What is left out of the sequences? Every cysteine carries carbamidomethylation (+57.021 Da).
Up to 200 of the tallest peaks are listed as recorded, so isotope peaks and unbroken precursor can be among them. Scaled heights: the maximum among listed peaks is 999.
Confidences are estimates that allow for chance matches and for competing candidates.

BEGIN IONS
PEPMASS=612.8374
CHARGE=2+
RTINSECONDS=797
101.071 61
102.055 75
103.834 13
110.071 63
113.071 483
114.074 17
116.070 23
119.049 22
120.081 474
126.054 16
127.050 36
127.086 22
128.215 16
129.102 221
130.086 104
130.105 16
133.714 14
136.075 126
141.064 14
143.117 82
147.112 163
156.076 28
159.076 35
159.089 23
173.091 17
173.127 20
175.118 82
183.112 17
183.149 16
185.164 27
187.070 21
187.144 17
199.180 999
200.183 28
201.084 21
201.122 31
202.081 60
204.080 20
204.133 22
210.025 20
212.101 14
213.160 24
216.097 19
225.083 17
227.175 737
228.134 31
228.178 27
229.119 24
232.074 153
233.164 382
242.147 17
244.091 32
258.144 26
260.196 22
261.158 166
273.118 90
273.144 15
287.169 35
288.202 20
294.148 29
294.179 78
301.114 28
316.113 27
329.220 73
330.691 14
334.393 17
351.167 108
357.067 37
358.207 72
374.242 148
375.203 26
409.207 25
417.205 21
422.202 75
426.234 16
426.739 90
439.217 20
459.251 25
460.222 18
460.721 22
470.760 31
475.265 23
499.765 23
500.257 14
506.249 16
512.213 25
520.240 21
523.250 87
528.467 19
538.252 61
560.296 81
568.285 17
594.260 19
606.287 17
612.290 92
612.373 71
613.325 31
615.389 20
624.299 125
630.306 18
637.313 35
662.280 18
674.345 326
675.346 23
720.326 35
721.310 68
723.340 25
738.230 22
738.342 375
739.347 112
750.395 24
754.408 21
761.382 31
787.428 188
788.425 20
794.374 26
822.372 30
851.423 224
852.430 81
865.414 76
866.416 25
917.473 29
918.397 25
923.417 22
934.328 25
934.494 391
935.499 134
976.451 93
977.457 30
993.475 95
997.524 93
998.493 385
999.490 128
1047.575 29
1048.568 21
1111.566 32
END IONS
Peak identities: 147.112 is y1 +K, 294.148 is y2 +M(ox), 351.167 is y3 +G, 422.202 is y4 +A, 523.250 is y5 +T, 624.299 is y6 +T, 738.342 is y7 +N, 851.423 is y8 +I, 998.493 is y9 +F, 1111.566 is y10 +L, 227.175 is b2 +IL, 374.242 is b3 +F, 129.102 is y1-H2O, 130.086 is y1-NH3, 287.169 is y3-CH4SO, 358.207 is y4-CH4SO, 459.251 is y5-CH4SO, 560.296 is y6-CH4SO, 606.287 is y6-H2O, 674.345 is y7-CH4SO, 720.326 is y7-H2O, 721.310 is y7-NH3, 787.428 is y8-CH4SO, 417.205 is y8-H2O++, 934.494 is y9-CH4SO, 1047.575 is y10-CH4SO, 199.180 is a2, 173.091 is int(TA), 216.097 is int(NT), 228.134 is int(IN), 233.164 is int(LF-CO), 261.158 is int(LF), 375.203 is int(FIN), 120.081 is imm(F), 130.105 is y1-H2O M+1, 200.183 is a2 M+1, 228.178 is b2 M+1, 675.346 is y7-CH4SO M+1, 739.347 is y7 M+1, 788.425 is y8-CH4SO M+1, 852.430 is y8 M+1, 935.499 is y9-CH4SO M+1, 999.490 is y9 M+1
Sequence: ILFINTTAGM(ox)K
Est. probability: 99%
Alternatives: none close
PTMs: oxidation on M10
Precursor mass error: +1.5 ppm
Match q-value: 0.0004
Protein's organism: Dictyostelium discoideum
Measured neutral mass: 1223.660 Da
Residues whose order the peaks leave open: none

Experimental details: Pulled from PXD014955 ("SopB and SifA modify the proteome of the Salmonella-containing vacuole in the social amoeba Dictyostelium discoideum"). The study covers Dictyostelium discoideum and Salmonella enterica subsp. enterica serovar Typhimurium str. 14028S. Sample details: fraction: gel slice 3. Digested with trypsin. Instrument = Q Exactive; fragmentation = HCD.